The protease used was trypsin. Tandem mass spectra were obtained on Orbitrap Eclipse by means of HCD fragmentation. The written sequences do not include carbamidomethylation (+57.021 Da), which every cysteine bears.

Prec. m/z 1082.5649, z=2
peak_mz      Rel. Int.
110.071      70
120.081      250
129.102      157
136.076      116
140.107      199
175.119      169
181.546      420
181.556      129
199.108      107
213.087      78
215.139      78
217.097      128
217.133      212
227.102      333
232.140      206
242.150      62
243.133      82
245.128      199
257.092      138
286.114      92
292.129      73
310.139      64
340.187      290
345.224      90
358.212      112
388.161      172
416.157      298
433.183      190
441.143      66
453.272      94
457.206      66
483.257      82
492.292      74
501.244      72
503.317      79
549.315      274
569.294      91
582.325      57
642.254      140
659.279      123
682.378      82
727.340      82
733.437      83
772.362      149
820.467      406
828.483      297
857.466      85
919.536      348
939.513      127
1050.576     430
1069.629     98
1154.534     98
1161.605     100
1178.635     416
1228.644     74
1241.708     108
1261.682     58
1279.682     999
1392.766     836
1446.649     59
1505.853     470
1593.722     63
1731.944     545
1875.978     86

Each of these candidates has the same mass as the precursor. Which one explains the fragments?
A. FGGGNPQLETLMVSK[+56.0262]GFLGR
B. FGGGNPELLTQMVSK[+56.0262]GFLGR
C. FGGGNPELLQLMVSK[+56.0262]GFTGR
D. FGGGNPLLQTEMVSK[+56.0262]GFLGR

Option: B; peptide: FGGGNPELLTQMVSK[+56.0262]GFLGR. b and y ion matches: 12 for A, 17 for B, 9 for C and 11 for D.

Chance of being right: 0.90
Fragment matches: y1 (175.119) | y2 (232.140) | y3 (345.224) | y4 (492.292) | y5 (549.315) | y6 (733.437) | y7 (820.467) | y8 (919.536) | y9 (1050.576) | y10 (1178.635) | y11 (1279.682) | y12 (1392.766) | y13 (1505.853) | y15 (1731.944) | b5 (433.183) | b7 (659.279) | b8 (772.362) | y10-NH3 (1161.605) | y11-H2O (1261.682) | y15-H2O^2 (857.466) | b5-NH3 (416.157) | b7-NH3 (642.254) | internal PE-CO (199.108) | internal LT (215.139) | internal PE (227.102) | internal K[+56.0262]G (242.150) | internal EL (243.133) | internal GGGN (286.114) | internal PEL (340.187) | internal PELL (453.272) | internal PELLTQ (682.378) | imm F (120.081)